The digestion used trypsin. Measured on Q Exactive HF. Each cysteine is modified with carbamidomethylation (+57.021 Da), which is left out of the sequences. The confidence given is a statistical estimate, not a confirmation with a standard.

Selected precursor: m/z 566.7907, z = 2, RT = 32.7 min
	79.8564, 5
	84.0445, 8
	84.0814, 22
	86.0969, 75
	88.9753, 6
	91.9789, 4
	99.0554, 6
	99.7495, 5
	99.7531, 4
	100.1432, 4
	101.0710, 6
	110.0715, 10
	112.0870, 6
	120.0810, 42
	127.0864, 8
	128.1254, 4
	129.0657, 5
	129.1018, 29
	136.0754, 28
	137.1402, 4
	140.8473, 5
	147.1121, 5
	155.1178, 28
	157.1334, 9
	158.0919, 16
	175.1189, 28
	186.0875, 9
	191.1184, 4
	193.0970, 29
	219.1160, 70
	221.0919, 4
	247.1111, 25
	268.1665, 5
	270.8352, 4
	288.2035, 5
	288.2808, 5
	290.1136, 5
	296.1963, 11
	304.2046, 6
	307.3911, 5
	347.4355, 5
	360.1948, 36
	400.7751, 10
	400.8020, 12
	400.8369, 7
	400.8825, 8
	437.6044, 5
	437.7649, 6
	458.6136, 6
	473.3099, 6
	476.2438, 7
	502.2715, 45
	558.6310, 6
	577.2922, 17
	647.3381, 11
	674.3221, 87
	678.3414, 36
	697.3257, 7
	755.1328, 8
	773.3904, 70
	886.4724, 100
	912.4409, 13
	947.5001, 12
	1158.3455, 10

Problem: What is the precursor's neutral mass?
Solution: Using (m/z − 1.00728) × 2, the mass is 1131.567 Da.

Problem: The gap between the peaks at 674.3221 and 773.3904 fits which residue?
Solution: The step is 99.0683; valine (V) has residue mass 99.0684 and matches it.

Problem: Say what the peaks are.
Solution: y1 175.1189; y4 502.2715; y6 674.3221; y7 773.3904; y8 886.4724; b2 247.1111; b3 360.1948; y1-NH3 158.0919; b3-CH4SO 296.1963; a2 219.1160; imm(L/I) 86.0969; imm(R-NH3) 112.0870

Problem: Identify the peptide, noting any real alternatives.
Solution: M[Oxidation]VLVGDVNNR, 0.99

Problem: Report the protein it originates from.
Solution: ribose-phosphate diphosphokinase (G4VE33), residues 205 to 214.